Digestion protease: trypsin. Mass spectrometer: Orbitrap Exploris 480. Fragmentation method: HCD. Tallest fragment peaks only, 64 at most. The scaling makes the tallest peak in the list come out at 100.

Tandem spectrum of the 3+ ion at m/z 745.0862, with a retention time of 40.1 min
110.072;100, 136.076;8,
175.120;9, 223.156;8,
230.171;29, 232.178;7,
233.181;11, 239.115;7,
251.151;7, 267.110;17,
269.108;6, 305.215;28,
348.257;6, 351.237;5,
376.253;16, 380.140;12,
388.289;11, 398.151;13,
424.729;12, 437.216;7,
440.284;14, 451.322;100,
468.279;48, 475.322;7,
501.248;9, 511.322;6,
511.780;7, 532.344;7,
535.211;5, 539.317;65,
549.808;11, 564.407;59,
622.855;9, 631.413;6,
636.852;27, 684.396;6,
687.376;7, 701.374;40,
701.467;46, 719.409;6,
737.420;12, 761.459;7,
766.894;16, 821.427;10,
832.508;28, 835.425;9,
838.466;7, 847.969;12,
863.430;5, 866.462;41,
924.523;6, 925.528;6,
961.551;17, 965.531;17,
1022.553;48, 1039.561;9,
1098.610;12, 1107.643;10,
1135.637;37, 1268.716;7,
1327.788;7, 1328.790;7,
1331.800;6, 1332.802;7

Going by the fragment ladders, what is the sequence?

The neutral mass of the precursor (m/z 745.0862, 3+) is 2232.237 Da.

y series read C-terminus first; origin at water plus a proton (19.018):
y1 451.322: +432.304 = K(+304.21)
y2 564.407: +113.085 = L/I
y3 701.467: +137.060 = H
y4 832.508: +131.041 = M
y5 961.551: +129.043 = E
y6 1098.610: +137.059 = H
y8 1268.716: +170.106 = a gap (could be A + V, or G + L/I, in either order)
Remainder from the last y ion to MH+: 964.53 = an unresolved gap

From the N-terminus, the b series, with one proton (1.007) as its origin:
b1 468.279: +467.272 = Y with the terminal +304.21
b2 539.317: +71.038 = A
b4 737.420: +198.103 = a gap (could be P + T, in either order)
b5 866.462: +129.042 = E
b6 965.531: +99.069 = V
b7 1022.553: +57.022 = G
b8 1135.637: +113.084 = L/I

From these steps alone: (tmtpro)-YA(198.103 Da)EVGLHEMHLK(tmtpro). Leu and Ile weigh the same, so both are written L.

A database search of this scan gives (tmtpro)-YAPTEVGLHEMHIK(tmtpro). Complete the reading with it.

The gap of 198.103 is PT, calculated 198.100.
Calculated mass 2232.222 Da; observed 2232.237 Da.

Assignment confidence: confident, 99%
Peak annotations: 110.07 is immonium H, 136.08 is immonium Y, 223.16 is internal LH-CO, 239.12 is internal HE-CO, 251.15 is internal LH, 267.11 is internal HE, 269.11 is internal MH, 305.22 is tag ion, 351.24 is y3++, 380.14 is internal HEM-H2O, 398.15 is internal HEM, 437.22 is internal GLHE, 440.28 is a1, 451.32 is y1, 468.28 is b1, 511.32 is a2, 535.21 is internal HEMH, 539.32 is b2, 549.81 is y6++, 564.41 is y2, 636.85 is b9++, 684.40 is y9++, 701.37 is b10++, 701.47 is y3, 719.41 is b4-H2O, 737.42 is b4, 766.89 is b11++, 832.51 is y4, 835.43 is b12++, 838.47 is a5, 847.97 is y12++, 866.46 is b5, 961.55 is y5, 965.53 is b6, 1022.55 is b7, 1098.61 is y6, 1107.64 is a8, 1135.64 is b8, 1268.72 is y8